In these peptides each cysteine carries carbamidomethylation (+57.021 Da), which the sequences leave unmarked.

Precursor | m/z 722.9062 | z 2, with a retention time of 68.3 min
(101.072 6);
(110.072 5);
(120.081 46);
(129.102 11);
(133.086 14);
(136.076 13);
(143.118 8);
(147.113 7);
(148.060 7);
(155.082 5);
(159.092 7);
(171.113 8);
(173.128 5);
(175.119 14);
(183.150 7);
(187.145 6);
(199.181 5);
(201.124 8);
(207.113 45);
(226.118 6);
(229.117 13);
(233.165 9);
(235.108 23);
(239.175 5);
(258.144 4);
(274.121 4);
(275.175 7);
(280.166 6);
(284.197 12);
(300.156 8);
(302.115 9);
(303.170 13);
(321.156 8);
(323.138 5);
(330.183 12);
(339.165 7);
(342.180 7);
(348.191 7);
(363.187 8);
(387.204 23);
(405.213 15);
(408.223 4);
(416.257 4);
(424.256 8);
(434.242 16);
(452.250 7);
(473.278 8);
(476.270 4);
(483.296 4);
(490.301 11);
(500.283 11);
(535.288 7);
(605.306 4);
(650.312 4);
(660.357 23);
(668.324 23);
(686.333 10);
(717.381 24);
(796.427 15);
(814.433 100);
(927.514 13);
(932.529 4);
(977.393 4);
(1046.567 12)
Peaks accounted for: 814.43 [y8], 120.08 [immonium F], 207.11 [a2], 717.38 [y7], 660.36 [y6], 387.20 [b4-H2O], 235.11 [b2], 796.43 [y8-H2O], 405.21 [b4], 927.51 [y9], 284.20 [int(LGL)], 330.18 [b3-H2O], 129.10 [y1-H2O], 500.28 [b5-H2O], 171.11 [int(LG)], 143.12 [int(LG-CO)], 363.19 [y3], 201.12 [int(SL)], 348.19 [b3], 452.25 [int(PGPSL)], 147.11 [y1], 339.17 [int(PGPS)], 155.08 [int(PG)], 173.13 [int(SL-CO)], 476.27 [y4]
Candidate: SFLGLLPGPSLTDK
Probability: 99%
Alternatives: n/a
PTMs: none | Molecular formula: C67H109N15O20 | Calculated monoisotopic mass: 1443.7973 Da | Intensity explained: 59% | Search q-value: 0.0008 | Species: Mus musculus

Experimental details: Sample source (organism): Mus musculus. Digestion enzyme: trypsin. Instrument | Q Exactive HF.